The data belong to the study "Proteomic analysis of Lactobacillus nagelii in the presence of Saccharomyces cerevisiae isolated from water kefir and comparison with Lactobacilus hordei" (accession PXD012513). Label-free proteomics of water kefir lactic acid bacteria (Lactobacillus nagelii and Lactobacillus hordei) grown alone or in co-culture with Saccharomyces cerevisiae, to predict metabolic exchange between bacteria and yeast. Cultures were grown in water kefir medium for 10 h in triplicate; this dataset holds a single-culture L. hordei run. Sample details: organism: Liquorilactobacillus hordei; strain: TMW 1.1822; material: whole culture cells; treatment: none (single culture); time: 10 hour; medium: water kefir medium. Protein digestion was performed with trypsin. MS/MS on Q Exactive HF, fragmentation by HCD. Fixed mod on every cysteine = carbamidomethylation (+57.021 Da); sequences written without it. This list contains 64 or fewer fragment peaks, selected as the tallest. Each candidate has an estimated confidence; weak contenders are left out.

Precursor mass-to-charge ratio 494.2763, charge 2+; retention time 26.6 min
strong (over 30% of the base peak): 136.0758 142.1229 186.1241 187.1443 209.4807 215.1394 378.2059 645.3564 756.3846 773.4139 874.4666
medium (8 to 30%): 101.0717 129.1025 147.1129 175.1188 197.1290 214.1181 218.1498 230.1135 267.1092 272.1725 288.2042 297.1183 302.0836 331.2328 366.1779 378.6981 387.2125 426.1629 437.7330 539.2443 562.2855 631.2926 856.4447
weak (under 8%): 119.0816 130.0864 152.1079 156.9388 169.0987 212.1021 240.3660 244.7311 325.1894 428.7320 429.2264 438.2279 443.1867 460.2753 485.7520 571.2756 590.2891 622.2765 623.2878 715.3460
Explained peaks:
* 147.1129 = y1 +K
* 218.1498 = y2 +A
* 331.2328 = y3 +I
* 460.2753 = y4 +E
* 645.3564 = y6 +GQ
* 773.4139 = y7 +Q
* 387.2125 = y7²⁺
* 874.4666 = y8 +T
* 437.7330 = y8²⁺
* 215.1394 = b2 +IT
* 129.1025 = y1-H2O
* 130.0864 = y1-NH3
* 756.3846 = y7-NH3
* 378.2059 = y7-H2O²⁺
* 378.6981 = y7-NH3²⁺
* 856.4447 = y8-H2O
* 428.7320 = y8-H2O²⁺
* 429.2264 = y8-NH3²⁺
* 197.1290 = b2-H2O
* 325.1894 = b3-H2O
* 187.1443 = a2
* 212.1021 = internal TQ-H2O
* 230.1135 = internal TQ
* 443.1867 = internal QGQE
* 101.0717 = Imm-Q
Best hit: ITQGQEIAK
Est. probability: 99%
Next best: none
Mods: none | Chemical formula: C42H74N12O15 | Calculated monoisotopic mass: 986.5397 Da | Precursor error: -1.6 ppm | Explained intensity: 62% | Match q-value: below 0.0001 | From protein: 5-methyltetrahydropteroyltriglutamate--homocysteine methyltransferase (BSQ49_02030, A0A3Q8C8Q9) | Species: Liquorilactobacillus hordei